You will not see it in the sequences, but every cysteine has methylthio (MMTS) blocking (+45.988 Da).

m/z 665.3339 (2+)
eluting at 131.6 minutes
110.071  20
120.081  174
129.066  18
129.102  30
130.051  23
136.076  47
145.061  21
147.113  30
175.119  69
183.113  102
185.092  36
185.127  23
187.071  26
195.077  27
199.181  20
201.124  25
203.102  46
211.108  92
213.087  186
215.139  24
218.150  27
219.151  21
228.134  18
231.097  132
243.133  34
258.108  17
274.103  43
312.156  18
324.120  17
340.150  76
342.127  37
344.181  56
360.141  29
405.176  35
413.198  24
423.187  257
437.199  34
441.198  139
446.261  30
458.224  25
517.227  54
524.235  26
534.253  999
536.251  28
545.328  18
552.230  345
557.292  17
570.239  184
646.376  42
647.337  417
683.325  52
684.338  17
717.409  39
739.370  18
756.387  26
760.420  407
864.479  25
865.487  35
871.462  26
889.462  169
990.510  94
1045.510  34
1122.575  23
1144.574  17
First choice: (pyro)-QVETELLPCLR
Conf.: 99%
Formula: C57H96N14O18S2
Mass error: +4.8 ppm
Explained intensity: 78%
Bonds covered: 8 of 10
From protein: Aflatoxin B1 aldehyde reductase member 2 (Akr7a2, Q8CG45)
Residues: 214-224
Taxon: Rattus norvegicus
Measured neutral mass: 1328.653 Da
Fragment matches:
110.071  20 ?
120.081  174 ?
129.066  18 ?
129.102  30 ?
130.051  23 ?
136.076  47 ?
145.061  21 ?
147.113  30 ?
175.119  69 y1
183.113  102 a2
185.092  36 ?
185.127  23 ?
187.071  26 ?
195.077  27 ?
199.181  20 ?
201.124  25 ?
203.102  46 internal ET-CO
211.108  92 b2
213.087  186 internal ET-H2O
215.139  24 internal EL-CO
218.150  27 ?
219.151  21 ?
228.134  18 ?
231.097  132 internal ET
243.133  34 internal EL
258.108  17 ?
274.103  43 ?
312.156  18 a3
324.120  17 ?
340.150  76 b3
342.127  37 internal ETE-H2O
344.181  56 internal TEL
360.141  29 internal ETE
405.176  35 ?
413.198  24 ?
423.187  257 b4-H2O
437.199  34 y3
441.198  139 b4
446.261  30 ?
458.224  25 ?
517.227  54 y4-NH3
524.235  26 ?
534.253  999 y4
536.251  28 ?
545.328  18 ?
552.230  345 b5-H2O
557.292  17 ?
570.239  184 b5
646.376  42 ?
647.337  417 y5
683.325  52 b6
684.338  17 ?
717.409  39 ?
739.370  18 ?
756.387  26 ?
760.420  407 y6
864.479  25 ?
865.487  35 ?
871.462  26 ?
889.462  169 y7
990.510  94 y8
1045.510  34 ?
1122.575  23 ?
1144.574  17 ?

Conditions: Origin (species): Rattus norvegicus. Experimental condition: strain: BXH6 recombinant inbred; material: liver; genotype: Tuft1 nonsense mutant. The proteins underwent trypsin digestion. Setup: Orbitrap Exploris 480, HCD.